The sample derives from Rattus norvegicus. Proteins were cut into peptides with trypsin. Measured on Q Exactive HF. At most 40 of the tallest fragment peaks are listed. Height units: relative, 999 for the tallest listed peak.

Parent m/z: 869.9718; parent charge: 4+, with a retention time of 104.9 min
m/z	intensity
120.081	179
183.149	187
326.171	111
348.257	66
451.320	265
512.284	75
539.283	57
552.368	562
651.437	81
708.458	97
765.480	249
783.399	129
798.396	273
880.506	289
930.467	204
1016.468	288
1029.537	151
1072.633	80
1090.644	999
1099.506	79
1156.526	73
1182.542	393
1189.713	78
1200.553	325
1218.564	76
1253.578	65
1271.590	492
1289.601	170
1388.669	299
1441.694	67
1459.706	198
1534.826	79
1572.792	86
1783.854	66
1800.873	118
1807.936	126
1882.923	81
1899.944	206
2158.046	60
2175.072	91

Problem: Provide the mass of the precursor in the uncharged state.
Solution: 3475.858 Da, i.e. (m/z − 1.00728) × 4.

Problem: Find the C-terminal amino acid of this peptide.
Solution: K (lysine).

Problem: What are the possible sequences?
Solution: (tmtpro)-YNTDAM(ox)TTAVALNNVQFLVPIDGGVTK(tmtpro)
Posterior probability: 0.99

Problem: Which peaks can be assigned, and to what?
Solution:
120.081: immonium F
326.171: internal PID
451.320: y(1)
539.283: internal PIDGGV
552.368: y(2)
651.437: y(3)
708.458: y(4)
765.480: y(5)
798.396: b(4)
880.506: y(6)
1016.468: b(6)
1072.633: y(8)-18
1090.644: y(8)
1099.506: b(7)-18
1189.713: y(9)
1200.553: b(8)-18
1218.564: b(8)
1271.590: b(9)-18
1289.601: b(9)
1388.669: b(10)
1441.694: b(11)-18
1459.706: b(11)
1572.792: b(12)
1783.854: b(14)-17
1800.873: b(14)
1882.923: b(15)-17
1899.944: b(15)
2158.046: b(17)-17
2175.072: b(17)
Another precursor seems to contribute: (tmtpro)-EYWFVLTAENLSWYK(tmtpro)DDEEK(tmtpro) [z=4] - b(3) 783.399, b(4) 930.467, b(5) 1029.537, y(7) 1534.826, y(9) 1807.936